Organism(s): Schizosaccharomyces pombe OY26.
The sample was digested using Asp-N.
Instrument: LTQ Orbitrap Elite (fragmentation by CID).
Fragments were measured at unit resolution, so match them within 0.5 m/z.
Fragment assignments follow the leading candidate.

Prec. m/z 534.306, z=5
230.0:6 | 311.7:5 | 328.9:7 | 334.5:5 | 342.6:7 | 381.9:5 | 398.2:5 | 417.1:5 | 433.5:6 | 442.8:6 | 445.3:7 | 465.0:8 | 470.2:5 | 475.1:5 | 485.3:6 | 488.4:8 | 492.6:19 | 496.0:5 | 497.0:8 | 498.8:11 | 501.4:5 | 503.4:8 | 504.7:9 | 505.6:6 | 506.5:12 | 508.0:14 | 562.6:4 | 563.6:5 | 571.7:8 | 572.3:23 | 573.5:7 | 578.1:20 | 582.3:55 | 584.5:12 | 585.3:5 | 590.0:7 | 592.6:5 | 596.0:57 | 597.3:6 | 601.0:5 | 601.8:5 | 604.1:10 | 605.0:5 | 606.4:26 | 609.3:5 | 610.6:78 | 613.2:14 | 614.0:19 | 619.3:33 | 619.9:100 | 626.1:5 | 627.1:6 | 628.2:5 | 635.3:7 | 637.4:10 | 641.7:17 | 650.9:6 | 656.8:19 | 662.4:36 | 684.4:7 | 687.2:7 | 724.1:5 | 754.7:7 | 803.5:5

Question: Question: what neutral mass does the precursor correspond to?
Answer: M = (m/z − 1.00728) × 5 = 2666.494 Da.

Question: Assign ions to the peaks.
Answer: y17^3 at 619.9 | y16^3 at 596.0 | y18^3 at 662.4 | y15^3 or y10^2 at 572.3 | b5 at 613.2 | y9^2 at 508.0 | b6 at 684.4 | y4 at 445.3 | b2 at 230.0

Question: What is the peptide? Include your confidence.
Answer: DNIRNAQAAIRSSKQTLINKVKAQ - secure

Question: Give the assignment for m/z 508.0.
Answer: The peak at m/z 508.0 is y9^2: the last 9 residues (TLINKVKAQ), charge 2+.

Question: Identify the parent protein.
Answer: Uncharacterized protein C458.02c (SPAC458.02c, Q9P3W6), residues 60 to 83.

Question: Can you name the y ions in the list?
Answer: y4, y9, y16, y17 and y18.